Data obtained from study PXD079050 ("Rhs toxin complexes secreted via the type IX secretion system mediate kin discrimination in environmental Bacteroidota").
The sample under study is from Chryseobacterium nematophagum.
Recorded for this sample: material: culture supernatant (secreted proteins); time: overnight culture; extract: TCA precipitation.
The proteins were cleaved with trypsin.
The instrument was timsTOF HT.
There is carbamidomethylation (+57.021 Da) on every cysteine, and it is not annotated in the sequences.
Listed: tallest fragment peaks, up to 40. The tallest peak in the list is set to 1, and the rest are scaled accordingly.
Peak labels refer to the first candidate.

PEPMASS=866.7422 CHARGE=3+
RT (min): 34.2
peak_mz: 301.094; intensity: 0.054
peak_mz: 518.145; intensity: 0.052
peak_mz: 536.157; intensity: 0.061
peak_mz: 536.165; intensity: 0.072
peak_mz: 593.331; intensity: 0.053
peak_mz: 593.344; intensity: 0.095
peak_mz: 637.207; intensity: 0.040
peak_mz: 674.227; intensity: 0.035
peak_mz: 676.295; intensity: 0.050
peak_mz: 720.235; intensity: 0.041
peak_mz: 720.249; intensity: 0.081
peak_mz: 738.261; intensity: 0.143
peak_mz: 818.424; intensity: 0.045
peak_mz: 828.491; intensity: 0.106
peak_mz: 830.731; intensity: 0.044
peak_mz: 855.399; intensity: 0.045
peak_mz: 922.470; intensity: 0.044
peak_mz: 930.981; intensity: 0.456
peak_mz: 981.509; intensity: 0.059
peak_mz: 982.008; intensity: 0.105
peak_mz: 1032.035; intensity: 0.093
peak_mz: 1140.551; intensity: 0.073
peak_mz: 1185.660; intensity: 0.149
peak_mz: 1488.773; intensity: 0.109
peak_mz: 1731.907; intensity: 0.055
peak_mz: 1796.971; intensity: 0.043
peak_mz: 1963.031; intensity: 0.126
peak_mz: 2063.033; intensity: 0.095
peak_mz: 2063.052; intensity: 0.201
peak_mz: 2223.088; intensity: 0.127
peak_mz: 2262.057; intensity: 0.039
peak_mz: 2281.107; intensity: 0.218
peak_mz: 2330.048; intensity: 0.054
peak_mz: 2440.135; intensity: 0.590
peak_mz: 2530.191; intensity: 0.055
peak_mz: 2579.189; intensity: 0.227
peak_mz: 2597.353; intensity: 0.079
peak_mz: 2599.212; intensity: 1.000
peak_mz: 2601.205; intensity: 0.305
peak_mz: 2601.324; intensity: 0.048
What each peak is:
828.49  y8
1185.66  y11 +PIM(ox)
593.33  y11++
1488.77  y14 +STD
818.42  y15++ +F
930.98  y17++ +PQ
981.51  y18++ +T
2063.05  y19 +T
1032.04  y19++
2223.09  y20 +C
1140.55  y21++ +G
2440.14  y22 +C
536.16  b5
637.21  b6 +T
738.26  b7 +T
922.47  y17-NH3++
2262.06  y21-H2O
301.09  b3-H2O
518.15  b5-H2O
720.25  b7-H2O
676.30  PQFSTD internal
982.01  y18++ isotope
Potential peptides: {"ASCGCTTPQFSTDPIM(ox)PGKSAQIK": "90%"}
Modifications: oxidation on M16
Molecular formula: C108H176N30O38S3
Calculated monoisotopic mass: 2597.1924 Da
Precursor mass error: +4.8 ppm
Cleavages seen: 10 of 23
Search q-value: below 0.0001
Precursor neutral mass: 2597.205 Da
Residues the ladder does not order: A1-S2, P8-Q9, S11-D13, P14-M16, P17-K24